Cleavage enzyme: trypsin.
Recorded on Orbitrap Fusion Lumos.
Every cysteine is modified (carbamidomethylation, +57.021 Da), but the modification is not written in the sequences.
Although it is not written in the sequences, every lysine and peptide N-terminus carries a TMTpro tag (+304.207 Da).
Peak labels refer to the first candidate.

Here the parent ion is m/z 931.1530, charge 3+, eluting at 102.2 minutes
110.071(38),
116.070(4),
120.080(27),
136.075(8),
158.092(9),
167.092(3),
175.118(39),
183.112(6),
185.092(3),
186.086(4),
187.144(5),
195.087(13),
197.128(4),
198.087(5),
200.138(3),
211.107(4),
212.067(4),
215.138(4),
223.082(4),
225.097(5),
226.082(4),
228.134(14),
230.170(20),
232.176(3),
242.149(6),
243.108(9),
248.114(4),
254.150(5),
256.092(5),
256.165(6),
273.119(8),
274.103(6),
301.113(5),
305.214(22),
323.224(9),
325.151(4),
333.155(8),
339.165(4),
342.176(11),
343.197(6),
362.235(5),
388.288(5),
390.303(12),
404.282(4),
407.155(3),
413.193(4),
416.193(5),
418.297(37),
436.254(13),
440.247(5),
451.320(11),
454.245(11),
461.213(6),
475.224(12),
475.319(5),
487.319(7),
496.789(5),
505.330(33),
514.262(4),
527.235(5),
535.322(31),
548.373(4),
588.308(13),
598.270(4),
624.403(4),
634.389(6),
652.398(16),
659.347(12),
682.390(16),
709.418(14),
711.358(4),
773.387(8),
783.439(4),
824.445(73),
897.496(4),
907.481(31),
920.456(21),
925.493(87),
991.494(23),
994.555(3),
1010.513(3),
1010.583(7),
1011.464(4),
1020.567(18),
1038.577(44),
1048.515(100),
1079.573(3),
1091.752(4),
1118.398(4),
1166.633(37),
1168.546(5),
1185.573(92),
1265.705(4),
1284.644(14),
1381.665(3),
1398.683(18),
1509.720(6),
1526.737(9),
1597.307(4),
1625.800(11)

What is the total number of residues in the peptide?
Number of residues: 24.

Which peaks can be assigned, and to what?
175.118	y1
475.224	y5
588.308	y6
659.347	y7
773.387	y8
920.456	y9
991.494	y10
1048.515	y11
1185.573	y12
1284.644	y13
1398.683	y14
1526.737	y15
1625.800	y16
418.297	b1
505.330	b2
652.398	b3
709.418	b4
824.445	b5
925.493	b6
1038.577	b7
1166.633	b8
1265.705	b9
158.092	y1-NH3
273.119	y2-NH3
1168.546	y12-NH3
1381.665	y14-NH3
1509.720	y15-NH3
487.319	b2-H2O
634.389	b3-H2O
907.481	b6-H2O
1020.567	b7-H2O
390.303	a1
624.403	a3
897.496	a6
1010.583	a7
167.092	internal HG-CO
186.086	internal NA
187.144	internal TL-CO
195.087	internal HG
197.128	internal TL-H2O
200.138	internal QV-CO
215.138	internal TL
228.134	internal QV
242.149	internal LQ
243.108	internal QN
256.092	internal GDT-H2O
274.103	internal GDT
301.113	internal GGAD
333.155	internal AFN
342.176	internal VQN
343.197	internal TLQ
407.155	internal SFGD
413.193	internal HGAF
110.071	imm(H)
120.080	imm(F)
305.214	cleaved tag

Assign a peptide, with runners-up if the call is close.
#1 LSFGDTLQVQNVHGAFNALGGADR (confidence 99%)

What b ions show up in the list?
b1, b2, b3, b4, b5, b6, b7, b8 and b9.

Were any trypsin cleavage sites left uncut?
No, none.

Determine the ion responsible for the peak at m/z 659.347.
The ion y7 accounts for m/z 659.347: the last 7 residues (ALGGADR), charge 1+.

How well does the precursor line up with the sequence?
The calculated m/z equals 931.1531; accordingly, the error equals -0.1 ppm.